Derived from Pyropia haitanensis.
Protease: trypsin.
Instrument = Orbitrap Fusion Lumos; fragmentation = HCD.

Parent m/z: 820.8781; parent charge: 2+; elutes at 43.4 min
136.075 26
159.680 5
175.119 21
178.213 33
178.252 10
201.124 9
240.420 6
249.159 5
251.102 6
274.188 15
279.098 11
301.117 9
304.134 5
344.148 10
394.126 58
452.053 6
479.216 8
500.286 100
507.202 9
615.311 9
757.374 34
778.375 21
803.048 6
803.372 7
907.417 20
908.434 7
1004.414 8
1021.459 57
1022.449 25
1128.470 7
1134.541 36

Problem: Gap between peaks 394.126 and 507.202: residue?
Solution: Observed 113.076, residue mass 113.084, matched to leucine or isoleucine (L/I).

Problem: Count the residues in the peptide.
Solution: Peptide length = 13 residues.

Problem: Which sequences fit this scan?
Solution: YDDLLNEYDPEVR
Chance of being right: 0.99
Could also be: n/a

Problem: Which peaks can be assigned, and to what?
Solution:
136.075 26 Imm-Y
159.680 5 ?
175.119 21 y(1)
178.213 33 ?
178.252 10 ?
201.124 9 ?
240.420 6 ?
249.159 5 ?
251.102 6 a(2)
274.188 15 y(2)
279.098 11 b(2)
301.117 9 ?
304.134 5 ?
344.148 10 int DDL
394.126 58 b(3)
452.053 6 ?
479.216 8 a(4)
500.286 100 y(4)
507.202 9 b(4)
615.311 9 y(5)
757.374 34 ?
778.375 21 y(6)
803.048 6 ?
803.372 7 ?
907.417 20 y(7)
908.434 7 ?
1004.414 8 ?
1021.459 57 y(8)
1022.449 25 ?
1128.470 7 ?
1134.541 36 y(9)

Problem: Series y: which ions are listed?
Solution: y1, y2, y4, y5, y6, y7, y8 and y9.

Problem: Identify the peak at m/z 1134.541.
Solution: It is y(9) at m/z 1134.541: the last 9 residues (LNEYDPEVR), charge 1+.

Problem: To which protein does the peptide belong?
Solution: Uncharacterized protein (I4F81_004869, A0ACC3BX32, Pyropia yezoensis), residues 44 to 56.

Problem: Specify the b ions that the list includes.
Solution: b2, b3 and b4.